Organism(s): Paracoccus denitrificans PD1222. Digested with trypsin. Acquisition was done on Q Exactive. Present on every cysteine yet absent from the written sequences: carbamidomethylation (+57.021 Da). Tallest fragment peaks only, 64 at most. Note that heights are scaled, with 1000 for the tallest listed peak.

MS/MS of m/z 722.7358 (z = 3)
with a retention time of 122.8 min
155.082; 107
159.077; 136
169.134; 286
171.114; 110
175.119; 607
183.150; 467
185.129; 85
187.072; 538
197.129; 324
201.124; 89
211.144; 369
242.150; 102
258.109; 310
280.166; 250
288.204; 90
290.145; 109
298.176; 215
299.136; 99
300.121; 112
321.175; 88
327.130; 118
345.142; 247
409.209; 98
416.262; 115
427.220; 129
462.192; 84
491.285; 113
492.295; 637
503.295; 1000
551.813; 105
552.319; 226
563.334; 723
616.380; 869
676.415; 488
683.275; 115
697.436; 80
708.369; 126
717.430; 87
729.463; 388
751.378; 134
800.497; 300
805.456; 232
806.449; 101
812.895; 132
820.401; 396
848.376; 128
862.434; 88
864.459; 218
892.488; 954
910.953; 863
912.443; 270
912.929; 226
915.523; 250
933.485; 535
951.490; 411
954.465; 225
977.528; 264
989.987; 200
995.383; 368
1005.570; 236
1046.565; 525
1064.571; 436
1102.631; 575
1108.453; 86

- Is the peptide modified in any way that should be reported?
  No modifications to list.

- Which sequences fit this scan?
  IGAVASHDISLPLSEIAGFIR
Confidence in the match: high, 99%

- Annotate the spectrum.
  503.30 [y9++], 892.49 [y8+], 563.33 [y5+], 492.30 [y4+], 175.12 [y1+], 1102.63 [y10+], 933.49 [b10-H2O+], 1046.57 [b11-H2O+], 676.42 [y6+], 183.15 [LP-CO internal], 1064.57 [b11+], 951.49 [b10+], 211.14 [LP internal], 280.17 [SLP-H2O internal], 1005.57 [y9+], 805.46 [y7+], 864.46 [b9+], 298.18 [SLP internal], 159.08 [AS internal], 751.38 [b8+], 427.22 [PLSE internal], 171.11 [b2+], 551.81 [y10++], 242.15 [b3+], 288.20 [y2+], 201.12 [IS internal], 185.13 [IA internal]

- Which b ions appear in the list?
  b2, b3, b8, b9, b10 and b11.